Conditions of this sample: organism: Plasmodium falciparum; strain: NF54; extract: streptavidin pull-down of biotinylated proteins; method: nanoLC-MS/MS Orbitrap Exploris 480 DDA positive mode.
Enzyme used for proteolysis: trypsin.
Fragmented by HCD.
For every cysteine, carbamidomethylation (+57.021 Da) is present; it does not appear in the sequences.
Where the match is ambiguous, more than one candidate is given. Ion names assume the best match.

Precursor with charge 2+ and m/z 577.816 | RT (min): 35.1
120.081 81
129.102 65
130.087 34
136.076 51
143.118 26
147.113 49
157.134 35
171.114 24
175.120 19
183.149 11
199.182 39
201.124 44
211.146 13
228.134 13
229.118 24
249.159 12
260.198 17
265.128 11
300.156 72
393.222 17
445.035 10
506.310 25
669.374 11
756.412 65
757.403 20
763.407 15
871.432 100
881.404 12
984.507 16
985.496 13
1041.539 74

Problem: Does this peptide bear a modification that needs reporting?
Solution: No, none.

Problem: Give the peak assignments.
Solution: 175.120 [y_1 +R], 393.222 [y_3 +FA], 506.310 [y_4 +I], 669.374 [y_5 +Y], 756.412 [y_6 +S], 871.432 [y_7 +D], 984.507 [y_8 +I], 1041.539 [y_9 +G], 171.114 [b_2 +LG], 143.118 [a_2], 201.124 [int ID-CO], 229.118 [int ID], 120.081 [F immonium], 136.076 [Y immonium]

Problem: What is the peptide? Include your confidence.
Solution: LGIDSYIFAR, confident